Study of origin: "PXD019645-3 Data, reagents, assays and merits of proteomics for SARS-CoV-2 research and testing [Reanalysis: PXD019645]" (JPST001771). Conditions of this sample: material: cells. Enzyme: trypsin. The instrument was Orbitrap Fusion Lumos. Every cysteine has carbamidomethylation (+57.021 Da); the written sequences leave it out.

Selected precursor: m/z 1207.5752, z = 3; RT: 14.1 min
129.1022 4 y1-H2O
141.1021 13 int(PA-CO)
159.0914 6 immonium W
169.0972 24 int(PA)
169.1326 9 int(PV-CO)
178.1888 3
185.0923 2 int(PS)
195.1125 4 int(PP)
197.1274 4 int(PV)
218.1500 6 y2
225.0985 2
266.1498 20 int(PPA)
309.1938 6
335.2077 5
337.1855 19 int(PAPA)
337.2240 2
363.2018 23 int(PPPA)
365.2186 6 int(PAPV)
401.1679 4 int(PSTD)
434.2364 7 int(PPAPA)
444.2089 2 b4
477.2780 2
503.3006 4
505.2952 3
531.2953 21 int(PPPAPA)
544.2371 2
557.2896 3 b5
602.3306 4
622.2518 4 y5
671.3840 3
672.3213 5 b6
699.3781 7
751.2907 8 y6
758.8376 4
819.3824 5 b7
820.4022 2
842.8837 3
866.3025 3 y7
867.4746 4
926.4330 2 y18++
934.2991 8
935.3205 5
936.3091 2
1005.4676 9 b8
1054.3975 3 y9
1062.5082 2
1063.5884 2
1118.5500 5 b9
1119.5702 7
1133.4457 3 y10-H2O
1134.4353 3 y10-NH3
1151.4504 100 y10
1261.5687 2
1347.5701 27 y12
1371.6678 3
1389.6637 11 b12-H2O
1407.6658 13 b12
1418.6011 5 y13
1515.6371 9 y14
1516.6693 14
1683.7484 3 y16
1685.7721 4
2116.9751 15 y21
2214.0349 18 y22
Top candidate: KAEDLDFWLSTTPPPAPAPAPAPVPSTDECEDAK, 99%
Mods: only the fixed ones
Chemical formula: C161H242N38O55S
Mass error: +0.3 ppm
Explained intensity: 80%
Observed mass: 3619.704 Da